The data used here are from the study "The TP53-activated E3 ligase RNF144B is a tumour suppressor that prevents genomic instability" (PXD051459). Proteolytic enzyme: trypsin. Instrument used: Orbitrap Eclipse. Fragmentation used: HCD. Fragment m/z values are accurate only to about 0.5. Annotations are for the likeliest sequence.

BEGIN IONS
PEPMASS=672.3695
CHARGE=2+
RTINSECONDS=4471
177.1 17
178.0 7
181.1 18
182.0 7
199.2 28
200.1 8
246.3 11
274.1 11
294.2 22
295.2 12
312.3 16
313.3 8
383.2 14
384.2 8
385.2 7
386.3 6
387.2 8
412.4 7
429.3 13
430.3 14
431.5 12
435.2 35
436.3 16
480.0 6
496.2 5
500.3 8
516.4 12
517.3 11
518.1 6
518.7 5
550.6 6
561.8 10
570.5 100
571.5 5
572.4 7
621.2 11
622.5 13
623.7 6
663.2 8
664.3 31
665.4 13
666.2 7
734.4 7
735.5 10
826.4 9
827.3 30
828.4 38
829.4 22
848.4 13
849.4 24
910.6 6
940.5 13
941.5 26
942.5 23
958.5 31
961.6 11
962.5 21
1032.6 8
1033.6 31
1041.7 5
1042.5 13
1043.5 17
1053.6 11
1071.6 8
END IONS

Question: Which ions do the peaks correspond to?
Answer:
181.1  b2-H2O
199.2  b2
294.2  b3-H2O
312.3  b3
383.2  b4
435.2  y3
496.2  b5
621.2  y5
664.3  precursor-NH3^2
734.4  y6
848.4  y7
961.6  y8
1032.6  y9

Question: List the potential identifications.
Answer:
1) PTLALNLADPYR (confidence 99%)

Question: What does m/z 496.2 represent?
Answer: m/z 496.2 = b5; the first 5 residues (PTLAL), charge 1+.

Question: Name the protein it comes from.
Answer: Transcription factor JunB (Junb, P09450), residues 37 to 48.

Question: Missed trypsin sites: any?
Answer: No site was missed.

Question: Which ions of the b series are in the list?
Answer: b2, b3, b4 and b5.